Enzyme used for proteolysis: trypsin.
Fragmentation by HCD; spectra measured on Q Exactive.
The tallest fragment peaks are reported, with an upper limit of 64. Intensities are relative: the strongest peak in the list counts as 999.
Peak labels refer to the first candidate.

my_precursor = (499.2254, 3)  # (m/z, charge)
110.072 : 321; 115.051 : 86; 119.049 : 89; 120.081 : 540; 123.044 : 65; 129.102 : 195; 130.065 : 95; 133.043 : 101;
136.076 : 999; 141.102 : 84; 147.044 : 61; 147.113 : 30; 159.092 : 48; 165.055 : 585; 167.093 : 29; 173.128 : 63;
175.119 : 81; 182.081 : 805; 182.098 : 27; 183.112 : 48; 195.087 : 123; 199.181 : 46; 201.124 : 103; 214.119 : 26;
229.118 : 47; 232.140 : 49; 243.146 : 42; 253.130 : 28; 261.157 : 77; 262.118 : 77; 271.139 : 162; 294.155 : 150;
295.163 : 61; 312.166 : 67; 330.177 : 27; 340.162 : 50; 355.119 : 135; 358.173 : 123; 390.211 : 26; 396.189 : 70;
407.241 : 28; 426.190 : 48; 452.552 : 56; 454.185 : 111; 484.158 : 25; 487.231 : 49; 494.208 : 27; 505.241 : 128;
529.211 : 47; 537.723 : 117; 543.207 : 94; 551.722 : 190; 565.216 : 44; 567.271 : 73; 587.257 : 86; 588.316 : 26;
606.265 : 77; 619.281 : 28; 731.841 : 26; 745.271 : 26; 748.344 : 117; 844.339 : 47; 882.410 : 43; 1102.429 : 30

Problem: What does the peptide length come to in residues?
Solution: Length: 11 residues.

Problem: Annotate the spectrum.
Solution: 110.072: imm H, 120.081: imm F, 133.043: imm C(cam), 136.076: imm Y, 167.093: int. GH-CO, 182.081: y1, 195.087: int. GH, 262.118: int. FN, 294.155: int. GHV, 295.163: y2, 330.177: a2, 340.162: b2-H2O, 355.119: int. C(cam)GH, 358.173: b2, 390.211: int. K(gg)F, 407.241: int. GHVL, 454.185: int. C(cam)GHV, 484.158: int. EC(cam)GH, 487.231: b3-H2O, 505.241: b3, 543.207: b8-NH3++, 551.722: b8++, 588.316: y5, 619.281: b4, 748.344: y6, 1102.429: b8

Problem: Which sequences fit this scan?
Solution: {"DK(gg)FNEC(cam)GHVLY": 0.99}

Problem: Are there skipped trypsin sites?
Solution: None.

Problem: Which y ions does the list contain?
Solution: y1, y2, y5 and y6.